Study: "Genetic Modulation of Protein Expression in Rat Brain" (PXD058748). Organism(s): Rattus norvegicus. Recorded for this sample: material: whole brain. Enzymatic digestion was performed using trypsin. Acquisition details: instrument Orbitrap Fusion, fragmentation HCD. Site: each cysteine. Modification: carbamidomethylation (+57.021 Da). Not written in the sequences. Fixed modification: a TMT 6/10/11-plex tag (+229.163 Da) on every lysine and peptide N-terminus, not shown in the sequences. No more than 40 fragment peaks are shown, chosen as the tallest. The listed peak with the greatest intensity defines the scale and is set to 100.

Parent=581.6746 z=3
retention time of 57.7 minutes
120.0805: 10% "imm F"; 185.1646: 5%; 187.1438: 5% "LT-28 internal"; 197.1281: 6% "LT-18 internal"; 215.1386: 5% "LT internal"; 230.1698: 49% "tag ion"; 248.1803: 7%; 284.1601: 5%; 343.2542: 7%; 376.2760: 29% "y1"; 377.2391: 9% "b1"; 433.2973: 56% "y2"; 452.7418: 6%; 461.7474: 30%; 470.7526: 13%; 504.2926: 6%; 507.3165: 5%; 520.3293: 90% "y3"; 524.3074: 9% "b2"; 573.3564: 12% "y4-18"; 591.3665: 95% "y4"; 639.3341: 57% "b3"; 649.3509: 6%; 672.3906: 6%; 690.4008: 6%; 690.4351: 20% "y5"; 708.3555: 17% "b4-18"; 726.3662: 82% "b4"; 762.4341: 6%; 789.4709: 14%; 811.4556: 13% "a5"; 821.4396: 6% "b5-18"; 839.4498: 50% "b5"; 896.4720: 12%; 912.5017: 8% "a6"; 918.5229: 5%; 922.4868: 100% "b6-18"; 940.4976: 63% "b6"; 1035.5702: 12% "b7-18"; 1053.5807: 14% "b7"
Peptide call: FFDSLTLVASGK [high, 99%]
Elemental formula: C76[13C]8H133N15[15N]2O22
Theoretical neutral mass: 1742.0020 Da
Matched intensity: 86%
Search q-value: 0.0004
Observed mass: 1742.002 Da
Stretches of unproven order: none